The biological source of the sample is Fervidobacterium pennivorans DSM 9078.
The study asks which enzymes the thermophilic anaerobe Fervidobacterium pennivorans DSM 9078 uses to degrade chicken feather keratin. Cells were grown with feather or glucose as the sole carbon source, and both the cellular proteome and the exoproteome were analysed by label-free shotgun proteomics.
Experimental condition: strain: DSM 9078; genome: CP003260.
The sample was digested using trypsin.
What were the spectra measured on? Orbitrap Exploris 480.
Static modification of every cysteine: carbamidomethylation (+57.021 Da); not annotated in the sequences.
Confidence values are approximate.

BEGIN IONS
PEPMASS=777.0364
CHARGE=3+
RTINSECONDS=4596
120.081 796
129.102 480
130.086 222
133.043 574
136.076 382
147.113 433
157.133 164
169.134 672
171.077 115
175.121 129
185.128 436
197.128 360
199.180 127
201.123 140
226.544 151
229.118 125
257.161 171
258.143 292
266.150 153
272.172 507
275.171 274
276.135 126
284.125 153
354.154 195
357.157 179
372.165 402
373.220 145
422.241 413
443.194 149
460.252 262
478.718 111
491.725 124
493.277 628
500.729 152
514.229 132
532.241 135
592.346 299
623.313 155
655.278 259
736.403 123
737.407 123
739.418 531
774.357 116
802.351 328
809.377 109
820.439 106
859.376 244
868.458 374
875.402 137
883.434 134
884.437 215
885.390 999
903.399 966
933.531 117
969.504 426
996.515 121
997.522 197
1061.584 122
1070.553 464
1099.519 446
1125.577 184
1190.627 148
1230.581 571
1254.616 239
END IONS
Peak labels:
immonium F	120.08
y1-H2O	129.10
y1-NH3	130.09
immonium C(cam)	133.04
y1	147.11
internal-PV-CO	169.13
internal-PV	197.13
y2-H2O	257.16
y2-NH3	258.14
y2	275.17
internal-FQ	276.14
internal-PAD	284.13
b3-H2O	354.15
internal-PVC	357.16
b3	372.17
y3	422.24
b8-H2O(2+)	443.19
b9-H2O(2+)	491.73
y4	493.28
b9(2+)	500.73
internal-PADFT	532.24
y5	592.35
b6	655.28
y6	739.42
a7	774.36
b7	802.35
y7	868.46
a8	875.40
b8-H2O	885.39
b8	903.40
y8	969.50
y9	1070.55
b10	1099.52
y10	1230.58
Peptide candidates:
- FSHPADFTPVCTTEFVAFQK: 0.99
Mods: only the fixed ones | Calculated mass: 2328.0885 Da | Matched intensity: 70% | Cleavages seen: 15 of 19 | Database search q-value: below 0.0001 | Termini: one end was not made by the enzyme | Order not shown by the fragments: F1-H3, P4-D6